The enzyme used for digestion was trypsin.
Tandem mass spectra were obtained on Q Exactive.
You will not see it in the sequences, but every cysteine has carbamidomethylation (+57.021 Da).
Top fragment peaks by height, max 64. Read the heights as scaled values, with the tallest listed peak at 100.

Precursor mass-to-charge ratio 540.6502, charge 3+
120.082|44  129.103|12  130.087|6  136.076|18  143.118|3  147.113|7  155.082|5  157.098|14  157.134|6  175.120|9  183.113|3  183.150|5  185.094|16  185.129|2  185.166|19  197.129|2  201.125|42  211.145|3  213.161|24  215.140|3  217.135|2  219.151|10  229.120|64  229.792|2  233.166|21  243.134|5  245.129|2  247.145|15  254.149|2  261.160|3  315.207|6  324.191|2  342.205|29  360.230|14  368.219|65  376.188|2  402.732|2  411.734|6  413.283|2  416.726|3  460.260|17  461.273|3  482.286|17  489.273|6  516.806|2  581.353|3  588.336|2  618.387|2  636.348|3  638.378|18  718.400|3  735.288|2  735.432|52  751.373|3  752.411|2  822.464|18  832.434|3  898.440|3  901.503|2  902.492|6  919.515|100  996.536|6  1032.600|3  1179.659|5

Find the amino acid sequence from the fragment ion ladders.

Converting the precursor at m/z 540.6502 (3+) to neutral mass gives 1618.929 Da.

y series, reading in from the C-terminus, initial value water plus a proton (19.018):
y1 175.120: +156.102 = R
y ion 482.286: +307.166 = a gap that this step does not resolve
y ion 581.353: +99.067 = V
y ion 638.378: +57.025 = G
y ion 735.432: +97.054 = P
y ion 822.464: +87.032 = S
y ion 919.515: +97.051 = P
y ion 1032.600: +113.085 = L/I
y ion 1179.659: +147.059 = F
Gap between the last y ion and the whole peptide (MH+): 440.28 = a gap that this step does not resolve

b-ion ladder, read starting at the N-terminus, from a single proton (1.007):
b2 229.120: +228.113 = possibly D + L/I, or E + V, or M + P
b3 342.205: +113.085 = L/I
b5 588.336: +246.131 = possibly F + V

The complement of y 1179.659 lies 99.08 from b 342.205: V

Result: [228.113 Da]LVFLPSPGV[307.166 Da]R, incomplete where a mass is shown. I and L are not distinguished.

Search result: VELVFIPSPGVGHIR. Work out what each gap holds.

Gap 228.113 -> VE (228.111)
Gap 307.166 -> GHI (307.164)
Whole peptide: calculated 1618.920 Da, measured 1618.929.

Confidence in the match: 0.99
Marked peaks:
120.082,imm(F)
129.103,int. GV-CO
155.082,int. PG
157.098,int. GV
175.120,y1+
183.150,int. IP-CO
185.094,int. PS
185.166,int. LV-CO
201.125,a2+
211.145,int. IP
213.161,int. LV
215.140,int. EL-CO
219.151,int. VF-CO
229.120,b2+
233.166,int. FI-CO
243.134,int. EL
247.145,int. VF
254.149,int. PGV
261.160,int. FI
324.191,b3-H2O+
342.205,b3+
360.230,int. LVF
368.219,y7++
402.732,y8-H2O++
411.734,y8++
460.260,y9++
482.286,y4+
489.273,int. ELVF
516.806,y10++
581.353,y5+
588.336,b5+
638.378,y6+
718.400,y7-NH3+
735.432,y7+
822.464,y8+
901.503,y9-H2O+
902.492,y9-NH3+
919.515,y9+
1032.600,y10+
1179.659,y11+